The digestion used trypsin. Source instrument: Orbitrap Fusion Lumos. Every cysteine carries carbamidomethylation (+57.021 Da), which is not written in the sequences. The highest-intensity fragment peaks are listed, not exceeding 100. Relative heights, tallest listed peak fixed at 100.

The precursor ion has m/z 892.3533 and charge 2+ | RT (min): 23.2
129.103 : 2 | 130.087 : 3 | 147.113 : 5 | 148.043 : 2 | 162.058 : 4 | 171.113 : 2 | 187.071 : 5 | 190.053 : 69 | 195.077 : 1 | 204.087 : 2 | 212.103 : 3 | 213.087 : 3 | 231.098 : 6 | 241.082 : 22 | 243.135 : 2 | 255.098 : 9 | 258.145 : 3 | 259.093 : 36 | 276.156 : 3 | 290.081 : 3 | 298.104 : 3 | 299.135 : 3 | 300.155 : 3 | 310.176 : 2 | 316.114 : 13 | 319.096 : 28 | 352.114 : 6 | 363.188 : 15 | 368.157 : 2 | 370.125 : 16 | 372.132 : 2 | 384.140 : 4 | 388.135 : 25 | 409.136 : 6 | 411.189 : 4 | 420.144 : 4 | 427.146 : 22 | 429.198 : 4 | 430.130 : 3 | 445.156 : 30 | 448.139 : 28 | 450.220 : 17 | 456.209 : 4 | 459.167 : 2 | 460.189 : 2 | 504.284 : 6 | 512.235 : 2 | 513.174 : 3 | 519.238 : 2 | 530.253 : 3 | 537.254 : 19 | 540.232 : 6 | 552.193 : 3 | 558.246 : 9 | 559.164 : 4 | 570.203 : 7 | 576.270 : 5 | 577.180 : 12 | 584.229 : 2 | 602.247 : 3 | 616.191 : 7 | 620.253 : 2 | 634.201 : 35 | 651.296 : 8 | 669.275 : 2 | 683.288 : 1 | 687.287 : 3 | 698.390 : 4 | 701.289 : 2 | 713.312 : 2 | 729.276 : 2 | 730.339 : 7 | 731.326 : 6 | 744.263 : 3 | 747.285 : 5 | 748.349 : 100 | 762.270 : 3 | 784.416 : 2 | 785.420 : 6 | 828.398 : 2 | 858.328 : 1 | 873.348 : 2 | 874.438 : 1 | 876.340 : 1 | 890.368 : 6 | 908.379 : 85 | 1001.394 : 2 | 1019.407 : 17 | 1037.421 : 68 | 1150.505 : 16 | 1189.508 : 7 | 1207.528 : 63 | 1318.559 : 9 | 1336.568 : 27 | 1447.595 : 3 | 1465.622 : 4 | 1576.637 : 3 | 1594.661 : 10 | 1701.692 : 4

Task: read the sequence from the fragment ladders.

For the precursor at m/z 892.3533 in charge state 2+, the neutral mass is 1782.692 Da.

We read the y series from the C-terminus, starting from water plus a proton (19.018):
y1 147.113: +128.095 = K
y2 276.156: +129.043 = E
y3 363.188: +87.032 = S
y4 450.220: +87.032 = S
y5 537.254: +87.034 = S
y6 651.296: +114.042 = N
y7 748.349: +97.053 = P
y8 908.379: +160.030 = C(+57.02)
y9 1037.421: +129.042 = E
y10 1150.505: +113.084 = L/I
y11 1207.528: +57.023 = G
y12 1336.568: +129.040 = E
y13 1465.622: +129.054 = E
y14 1594.661: +129.039 = E
Step from the last y ion to MH+: 189.04 = M(+15.99) with the terminal +42.01

Take a proton (1.007) as the start and read the b series from the N-terminus:
b1 190.053: +189.046 = M(+15.99) with the terminal +42.01
b2 319.096: +129.043 = E
b3 448.139: +129.043 = E
b4 577.180: +129.041 = E
b5 634.201: +57.021 = G
b6 747.285: +113.084 = L/I

Match: (+42.01)-M(+15.99)EEEGLECPNSSSEK, calculated mass 1782.692 Da. The mass differences alone cannot distinguish L from I.

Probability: 0.99
Peak labels: 129.103: y(1)-H2O | 130.087: y(1)-NH3 | 147.113: y(1) | 162.058: a(1) | 171.113: int(GL) | 187.071: int(EG) | 190.053: b(1) | 212.103: int(PN) | 231.098: int(EE-CO) | 241.082: int(EE-H2O) | 243.135: int(LE) | 255.098: b(2)-CH4SO | 258.145: y(2)-H2O | 259.093: int(EE) | 276.156: y(2) | 290.081: int(EC) | 298.104: int(EEG-H2O) | 299.135: int(PNS) | 300.155: int(EGL) | 316.114: int(EEG) | 319.096: b(2) | 363.188: y(3) | 370.125: int(EEE-H2O) | 372.132: int(CPN) | 384.140: b(3)-CH4SO | 388.135: int(EEE) | 420.144: a(3) | 429.198: int(EEGL) | 430.130: b(3)-H2O | 445.156: int(EEEG) | 448.139: b(3) | 450.220: y(4) | 459.167: int(CPNS) | 460.189: int(GLEC) | 519.238: y(5)-H2O | 537.254: y(5) | 570.203: b(5)-CH4SO | 577.180: b(4) | 602.247: int(PNSSSE) | 616.191: b(5)-H2O | 634.201: b(5) | 651.296: y(6) | 683.288: b(6)-CH4SO | 729.276: b(6)-H2O | 730.339: y(7)-H2O | 731.326: y(7)-NH3 | 747.285: b(6) | 748.349: y(7) | 858.328: b(7)-H2O | 890.368: y(8)-H2O | 908.379: y(8) | 1019.407: y(9)-H2O | 1037.421: y(9) | 1150.505: y(10) | 1189.508: y(11)-H2O | 1207.528: y(11) | 1318.559: y(12)-H2O | 1336.568: y(12) | 1447.595: y(13)-H2O | 1465.622: y(13) | 1576.637: y(14)-H2O | 1594.661: y(14)